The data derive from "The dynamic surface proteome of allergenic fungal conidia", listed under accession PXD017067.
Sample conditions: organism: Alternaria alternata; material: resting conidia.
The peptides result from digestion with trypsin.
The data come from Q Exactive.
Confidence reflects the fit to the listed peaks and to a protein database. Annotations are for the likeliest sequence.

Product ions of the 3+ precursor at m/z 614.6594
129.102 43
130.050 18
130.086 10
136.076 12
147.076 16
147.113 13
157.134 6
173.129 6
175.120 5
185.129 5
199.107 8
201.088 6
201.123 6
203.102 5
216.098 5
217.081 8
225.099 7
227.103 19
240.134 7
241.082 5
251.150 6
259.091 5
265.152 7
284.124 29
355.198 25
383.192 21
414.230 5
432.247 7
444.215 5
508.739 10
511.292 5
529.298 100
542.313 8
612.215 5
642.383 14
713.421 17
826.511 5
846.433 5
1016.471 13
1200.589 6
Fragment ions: {"147.113": "y1 +K", "432.247": "y4 +EGV", "529.298": "y5 +P", "265.152": "y5 2+", "642.383": "y6 +I", "713.421": "y7 +A", "826.511": "y8 +L", "542.313": "b4", "444.215": "b7 2+ +SEE", "1016.471": "b8 +E", "508.739": "b8 2+", "1200.589": "b10 +LA", "129.102": "y1-H2O", "130.086": "y1-NH3", "414.230": "y4-H2O", "511.292": "y5-H2O", "157.134": "int(LA-CO)", "185.129": "int(LA)", "199.107": "int(PE-CO)", "217.081": "int(SE)", "225.099": "int(HS)", "227.103": "int(PE)", "241.082": "int(EE-H2O)", "251.150": "int(IH)", "259.091": "int(EE)", "284.124": "int(PEG)", "383.192": "int(PEGV)", "136.076": "Y immonium"}
Top hit: KYIHSEEELAIPEGVK (prob. 99%)
Modifications: none | Matched intensity: 79% | Cleavages seen: 8 of 15 | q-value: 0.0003 | Source protein: Ribosomal protein L6 (AA0117_g6418, A0A177DJV1) | Position in protein: 2-17 | Precursor neutral mass: 1840.956 Da | Stretches of unproven order: K1-H4, S5-E7, E13-V15